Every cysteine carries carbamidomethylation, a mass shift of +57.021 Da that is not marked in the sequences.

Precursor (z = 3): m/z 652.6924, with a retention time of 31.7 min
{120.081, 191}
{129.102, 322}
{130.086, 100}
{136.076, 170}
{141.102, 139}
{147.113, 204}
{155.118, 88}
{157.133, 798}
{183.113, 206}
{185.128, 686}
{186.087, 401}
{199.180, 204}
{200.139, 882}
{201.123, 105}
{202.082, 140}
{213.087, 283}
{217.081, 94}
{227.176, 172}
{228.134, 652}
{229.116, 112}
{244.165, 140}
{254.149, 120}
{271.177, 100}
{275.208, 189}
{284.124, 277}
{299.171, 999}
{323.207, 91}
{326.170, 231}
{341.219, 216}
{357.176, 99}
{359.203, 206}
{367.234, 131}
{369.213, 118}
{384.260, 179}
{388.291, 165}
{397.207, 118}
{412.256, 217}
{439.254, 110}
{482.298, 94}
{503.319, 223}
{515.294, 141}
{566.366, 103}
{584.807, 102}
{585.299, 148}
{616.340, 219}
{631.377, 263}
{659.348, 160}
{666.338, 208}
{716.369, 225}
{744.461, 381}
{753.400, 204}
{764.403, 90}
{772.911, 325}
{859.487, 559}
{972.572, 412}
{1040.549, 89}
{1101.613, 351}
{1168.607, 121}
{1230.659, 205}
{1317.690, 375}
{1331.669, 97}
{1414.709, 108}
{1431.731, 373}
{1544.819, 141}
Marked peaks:
147.113  y1
275.208  y2
388.291  y3
503.319  y4
631.377  y5
744.461  y6
859.487  y7
972.572  y8
1101.613  y9
1230.659  y10
1317.690  y11
659.348  y11(2+)
1431.731  y12
716.369  y12(2+)
1544.819  y13
772.911  y13(2+)
185.128  b2
299.171  b3
412.256  b4
129.102  y1-H2O
130.086  y1-NH3
1414.709  y12-NH3
764.403  y13-NH3(2+)
157.133  a2
271.177  a3
384.260  a4
186.087  internal AN
199.180  internal IL-CO
200.139  internal NI-CO
201.123  internal LD-CO
202.082  internal NS
217.081  internal SE
227.176  internal IL
228.134  internal NI
229.116  internal LD
341.219  internal NIL
357.176  internal DIQ
Likeliest peptide: IANILNSEELDIQDLKK, 99%
PTMs: none
Molecular formula: C85H146N22O30
Monoisotopic mass: 1955.0575 Da
Precursor mass error: -1.1 ppm
Bonds covered: 15 of 16
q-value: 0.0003

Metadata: Organism(s): Homo sapiens. Sample conditions: material: serum; clinical group: HLA-conferred type 1 diabetes risk; time: time of delivery. The peptides result from digestion with trypsin. Spectra from Q Exactive HF, fragmentation method HCD.